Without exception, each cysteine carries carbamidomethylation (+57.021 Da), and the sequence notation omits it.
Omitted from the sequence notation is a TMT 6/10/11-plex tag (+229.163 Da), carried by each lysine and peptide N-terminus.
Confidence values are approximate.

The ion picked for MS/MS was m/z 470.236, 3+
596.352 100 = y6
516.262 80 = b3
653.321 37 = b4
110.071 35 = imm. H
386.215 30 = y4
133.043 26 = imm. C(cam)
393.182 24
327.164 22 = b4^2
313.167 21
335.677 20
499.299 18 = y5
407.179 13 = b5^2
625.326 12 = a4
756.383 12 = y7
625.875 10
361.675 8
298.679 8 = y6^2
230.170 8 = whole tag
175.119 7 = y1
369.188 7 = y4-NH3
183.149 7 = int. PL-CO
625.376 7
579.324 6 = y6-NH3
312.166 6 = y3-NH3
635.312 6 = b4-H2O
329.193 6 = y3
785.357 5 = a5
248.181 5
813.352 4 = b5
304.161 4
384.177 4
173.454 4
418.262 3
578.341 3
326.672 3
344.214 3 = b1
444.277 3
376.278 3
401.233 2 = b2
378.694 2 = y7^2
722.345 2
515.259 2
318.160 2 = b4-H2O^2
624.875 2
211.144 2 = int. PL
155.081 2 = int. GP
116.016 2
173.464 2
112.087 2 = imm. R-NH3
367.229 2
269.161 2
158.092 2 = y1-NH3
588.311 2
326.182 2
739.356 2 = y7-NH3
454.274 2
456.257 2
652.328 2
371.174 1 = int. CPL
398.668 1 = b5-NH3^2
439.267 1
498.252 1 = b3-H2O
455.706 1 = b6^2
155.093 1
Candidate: NGDHCPLGPGR
How sure: firm
Modifications: only the fixed ones
Calculated monoisotopic mass: 1407.6880 Da
Bond coverage: 9 of 10
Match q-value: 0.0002
Protein: Growth/differentiation factor 15 (GDF15, Q99988)
Position in protein: 199-209
Protein's organism: Homo sapiens

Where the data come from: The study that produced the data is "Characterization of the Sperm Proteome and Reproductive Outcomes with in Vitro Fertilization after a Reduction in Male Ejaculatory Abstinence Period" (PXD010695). This sample is of Homo sapiens origin. Sample details: material: sperm from semen; clinical group: normal. The protein sample was treated with trypsin for digestion. Spectra were recorded on Orbitrap Fusion using HCD fragmentation.